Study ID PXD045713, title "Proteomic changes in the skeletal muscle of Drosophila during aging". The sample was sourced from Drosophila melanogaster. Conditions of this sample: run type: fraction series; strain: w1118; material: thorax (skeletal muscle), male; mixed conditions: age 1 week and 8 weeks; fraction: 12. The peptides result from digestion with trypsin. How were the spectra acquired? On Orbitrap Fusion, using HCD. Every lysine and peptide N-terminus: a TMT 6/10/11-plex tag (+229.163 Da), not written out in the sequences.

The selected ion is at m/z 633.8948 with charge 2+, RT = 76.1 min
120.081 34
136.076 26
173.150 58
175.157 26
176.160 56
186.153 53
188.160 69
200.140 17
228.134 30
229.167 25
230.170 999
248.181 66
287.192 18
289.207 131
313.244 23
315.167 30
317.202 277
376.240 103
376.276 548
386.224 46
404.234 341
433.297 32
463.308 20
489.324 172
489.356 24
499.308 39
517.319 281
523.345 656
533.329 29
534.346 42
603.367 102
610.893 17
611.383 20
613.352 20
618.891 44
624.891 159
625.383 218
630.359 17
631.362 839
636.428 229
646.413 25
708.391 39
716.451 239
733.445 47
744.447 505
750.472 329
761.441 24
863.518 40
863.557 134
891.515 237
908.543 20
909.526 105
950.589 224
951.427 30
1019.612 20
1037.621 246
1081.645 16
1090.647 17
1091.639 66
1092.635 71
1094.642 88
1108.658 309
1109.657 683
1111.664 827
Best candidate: SSLNIFK, probability 99%
Chemical formula: C53[13C]8H101N11[15N]2O15 | Theoretical neutral mass: 1265.7749 Da | Error: +0.1 ppm | Share of listed intensity explained: 68% | From protein: Maltase A2 (Mal-A2, P07191) | Protein positions: 461-467 | Neutral mass: 1265.775 Da | Order taken from the database: none
What each peak is: imm F (120.081), int. LN-CO (200.140), int. LN (228.134), whole tag (230.170), a1 (289.207), int. SLN (315.167), b1 (317.202), a2 (376.240), y1 (376.276), b2-H2O (386.224), b2 (404.234), a3 (489.324), b3-H2O (499.308), b3 (517.319), y2 (523.345), a4 (603.367), b4-H2O (613.352), parent-H2O^2+ (624.891), parent-NH3^2+ (625.383), b4 (631.362), y3 (636.428), a5 (716.451), y4-NH3 (733.445), b5 (744.447), y4 (750.472), a6 (863.518), y5 (863.557), b6 (891.515), y6 (950.589)